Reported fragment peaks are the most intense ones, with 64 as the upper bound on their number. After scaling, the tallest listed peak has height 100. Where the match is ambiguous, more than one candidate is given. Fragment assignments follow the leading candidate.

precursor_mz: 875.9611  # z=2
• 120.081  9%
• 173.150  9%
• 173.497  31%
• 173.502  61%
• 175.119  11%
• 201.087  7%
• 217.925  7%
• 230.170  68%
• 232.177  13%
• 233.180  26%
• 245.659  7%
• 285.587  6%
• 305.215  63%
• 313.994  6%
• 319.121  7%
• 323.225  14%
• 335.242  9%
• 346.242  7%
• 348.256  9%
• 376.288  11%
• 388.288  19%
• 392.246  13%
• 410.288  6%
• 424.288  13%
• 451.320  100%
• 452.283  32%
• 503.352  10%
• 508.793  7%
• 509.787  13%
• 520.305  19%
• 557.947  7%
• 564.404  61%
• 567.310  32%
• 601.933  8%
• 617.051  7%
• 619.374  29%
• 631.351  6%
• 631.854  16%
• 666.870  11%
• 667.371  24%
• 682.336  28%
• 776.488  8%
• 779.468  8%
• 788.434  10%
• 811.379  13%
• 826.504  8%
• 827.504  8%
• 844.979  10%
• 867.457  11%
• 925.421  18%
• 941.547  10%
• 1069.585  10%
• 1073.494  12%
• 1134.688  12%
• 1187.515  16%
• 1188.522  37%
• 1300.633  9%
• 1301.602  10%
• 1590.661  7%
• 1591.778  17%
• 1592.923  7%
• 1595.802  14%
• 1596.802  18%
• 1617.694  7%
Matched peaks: y1 = 451.320 | y2 = 564.404 | y4 = 826.504 | y6 = 1069.585 | b1 = 452.283 | b2 = 567.310 | b3 = 682.336 | b4 = 811.379 | b5 = 925.421 | b7 = 1187.515 | a1 = 424.288 | Imm-F = 120.081 | intact tag = 305.215 | y4 isotope = 827.504
Rank 1: (+304.21)-FDDENFDLK(+304.21)
Confidence in the match: almost certain
Chemical formula: C67[13C]14H121N13[15N]4O25
Error: +0.3 ppm
Explained intensity: 37%
Bond coverage: 7 of 8
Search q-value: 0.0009

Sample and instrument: Origin (species): Rattus norvegicus. Sample details: material: whole brain. Proteins were cut into peptides with trypsin. Run on Orbitrap Fusion, fragmented with HCD.